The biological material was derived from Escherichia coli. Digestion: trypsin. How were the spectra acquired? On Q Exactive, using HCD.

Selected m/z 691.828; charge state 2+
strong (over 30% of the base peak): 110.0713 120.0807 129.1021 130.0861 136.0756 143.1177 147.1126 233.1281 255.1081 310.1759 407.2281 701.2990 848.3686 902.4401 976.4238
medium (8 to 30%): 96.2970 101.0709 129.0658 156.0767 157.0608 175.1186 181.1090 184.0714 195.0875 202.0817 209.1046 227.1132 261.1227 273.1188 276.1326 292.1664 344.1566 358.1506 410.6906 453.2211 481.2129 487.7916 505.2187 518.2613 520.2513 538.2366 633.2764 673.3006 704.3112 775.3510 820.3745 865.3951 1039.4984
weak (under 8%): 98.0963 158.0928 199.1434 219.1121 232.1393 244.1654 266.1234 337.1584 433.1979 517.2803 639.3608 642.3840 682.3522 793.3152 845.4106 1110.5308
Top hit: [+57.0215]-GSAAHGYFQPYK
How sure: fair, 75%
Measured neutral mass: 1381.641 Da
Peak annotations:
y1: 147.11
y2: 310.18
y3: 407.23
y5: 682.35
y6: 845.41
y7: 902.44
y8: 1039.50
y8++: 520.25
y9: 1110.53
b2: 202.08
b3: 273.12
b4: 344.16
b5: 481.21
b6: 538.24
b7: 701.30
b8: 848.37
b9: 976.42
y1-H2O: 129.10
y1-NH3: 130.09
y2-H2O: 292.17
y4-NH3: 518.26
b2-H2O: 184.07
b3-H2O: 255.11
a5: 453.22
a7: 673.30
a8: 820.37
internal-AH-CO: 181.11
internal-HG: 195.09
internal-AH: 209.10
internal-PY-CO: 233.13
internal-PY: 261.12
internal-AHG: 266.12
internal-FQ: 276.13
internal-AAHG: 337.16
internal-HGY: 358.15
internal-HGYF: 505.22
imm(Q): 101.07
imm(H): 110.07
imm(F): 120.08
imm(Y): 136.08